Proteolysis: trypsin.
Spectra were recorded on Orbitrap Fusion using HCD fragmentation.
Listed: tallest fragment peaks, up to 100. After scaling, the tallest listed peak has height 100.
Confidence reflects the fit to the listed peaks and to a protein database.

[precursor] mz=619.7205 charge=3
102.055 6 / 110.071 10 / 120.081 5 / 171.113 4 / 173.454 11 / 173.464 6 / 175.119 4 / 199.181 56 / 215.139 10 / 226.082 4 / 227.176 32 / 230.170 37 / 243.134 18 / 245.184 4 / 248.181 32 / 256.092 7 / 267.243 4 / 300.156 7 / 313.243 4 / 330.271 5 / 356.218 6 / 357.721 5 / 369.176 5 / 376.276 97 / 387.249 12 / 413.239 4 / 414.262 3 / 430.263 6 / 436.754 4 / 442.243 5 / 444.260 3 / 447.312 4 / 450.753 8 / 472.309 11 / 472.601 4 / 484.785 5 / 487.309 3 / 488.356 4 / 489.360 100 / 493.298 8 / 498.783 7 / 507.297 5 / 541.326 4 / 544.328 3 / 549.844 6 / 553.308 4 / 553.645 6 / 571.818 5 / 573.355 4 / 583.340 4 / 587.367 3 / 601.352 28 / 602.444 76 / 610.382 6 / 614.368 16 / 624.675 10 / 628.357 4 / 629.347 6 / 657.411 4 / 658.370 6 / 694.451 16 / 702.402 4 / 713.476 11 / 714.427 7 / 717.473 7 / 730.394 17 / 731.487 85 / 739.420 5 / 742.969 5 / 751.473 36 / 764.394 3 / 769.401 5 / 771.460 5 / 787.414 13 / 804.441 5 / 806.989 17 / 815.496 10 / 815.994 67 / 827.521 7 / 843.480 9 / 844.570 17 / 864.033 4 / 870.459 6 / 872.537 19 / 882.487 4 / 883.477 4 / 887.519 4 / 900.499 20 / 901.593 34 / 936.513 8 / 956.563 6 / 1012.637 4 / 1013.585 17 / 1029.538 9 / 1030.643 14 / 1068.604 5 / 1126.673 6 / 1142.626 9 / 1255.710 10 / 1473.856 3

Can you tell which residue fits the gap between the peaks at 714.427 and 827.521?
A gap of 113.094 fits leucine or isoleucine (L/I), residue mass 113.084.

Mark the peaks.
102.06: imm E, 230.17: whole tag, 245.18: y2^2+, 356.22: LEL internal, 376.28: y1, 489.36: y2, 602.44: y3, 713.48: y4-H2O, 714.43: b5, 731.49: y4, 827.52: b6, 844.57: y5, 1012.64: y6-H2O, 1013.59: b7, 1030.64: y6, 1126.67: b8, 1255.71: b9

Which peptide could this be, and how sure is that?
#1 (+229.16)-VSLGQLWLELLK(+229.16) (probable)